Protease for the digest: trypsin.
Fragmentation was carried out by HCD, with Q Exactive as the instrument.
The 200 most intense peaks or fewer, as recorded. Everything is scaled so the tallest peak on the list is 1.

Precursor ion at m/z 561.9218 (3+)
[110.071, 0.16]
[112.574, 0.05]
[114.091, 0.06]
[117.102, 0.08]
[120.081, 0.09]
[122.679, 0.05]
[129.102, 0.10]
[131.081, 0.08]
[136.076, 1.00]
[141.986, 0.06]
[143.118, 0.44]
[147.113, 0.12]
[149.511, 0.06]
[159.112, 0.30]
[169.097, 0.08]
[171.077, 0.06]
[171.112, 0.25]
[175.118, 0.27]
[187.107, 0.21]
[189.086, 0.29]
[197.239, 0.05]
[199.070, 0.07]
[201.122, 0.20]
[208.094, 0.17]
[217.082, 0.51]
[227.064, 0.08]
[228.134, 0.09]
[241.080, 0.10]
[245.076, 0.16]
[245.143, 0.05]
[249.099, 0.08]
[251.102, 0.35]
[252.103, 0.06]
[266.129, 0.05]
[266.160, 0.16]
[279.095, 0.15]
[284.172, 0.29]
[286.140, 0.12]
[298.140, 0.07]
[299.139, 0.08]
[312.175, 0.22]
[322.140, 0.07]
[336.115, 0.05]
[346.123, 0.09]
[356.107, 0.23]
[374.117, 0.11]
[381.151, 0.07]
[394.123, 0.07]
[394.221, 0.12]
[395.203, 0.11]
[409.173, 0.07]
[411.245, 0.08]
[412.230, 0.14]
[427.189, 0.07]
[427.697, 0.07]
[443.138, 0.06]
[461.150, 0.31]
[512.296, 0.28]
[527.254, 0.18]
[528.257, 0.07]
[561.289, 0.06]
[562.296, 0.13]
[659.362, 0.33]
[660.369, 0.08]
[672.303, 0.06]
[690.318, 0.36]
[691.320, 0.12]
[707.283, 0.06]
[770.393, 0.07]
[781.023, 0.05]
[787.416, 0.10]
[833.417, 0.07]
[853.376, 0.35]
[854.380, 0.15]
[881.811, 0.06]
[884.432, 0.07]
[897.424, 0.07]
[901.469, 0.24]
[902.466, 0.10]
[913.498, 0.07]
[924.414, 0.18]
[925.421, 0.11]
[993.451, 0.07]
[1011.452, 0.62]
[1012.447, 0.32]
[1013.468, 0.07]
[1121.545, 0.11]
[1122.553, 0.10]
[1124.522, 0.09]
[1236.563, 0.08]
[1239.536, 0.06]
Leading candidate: VSEEDISAYYDQHK (confidence 99%)
Monoisotopic mass: 1682.7424 Da
Precursor error: +0.7 ppm
Intensity explained: 48%
Backbone bonds with an ion: 11 of 13
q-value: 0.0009
Precursor neutral mass: 1682.744 Da
Residues the ladder does not order: V1-S2
Assignments:
147.11 y1
284.17 y2
412.23 y3
527.25 y4
690.32 y5
853.38 y6
427.19 y6^2
924.41 y7
1011.45 y8
1124.52 y9
1239.54 y10
187.11 b2
129.10 y1-H2O
266.16 y2-H2O
394.22 y3-H2O
395.20 y3-NH3
672.30 y5-H2O
993.45 y8-H2O
169.10 b2-H2O
298.14 b3-H2O
159.11 a2
322.14 internal SAY
346.12 internal SEE
356.11 internal EED-H2O
374.12 internal EED
381.15 internal DQH
461.15 internal SEED
110.07 imm H
136.08 imm Y
528.26 y4 13C
691.32 y5 13C
854.38 y6 13C
925.42 y7 13C
1012.45 y8 13C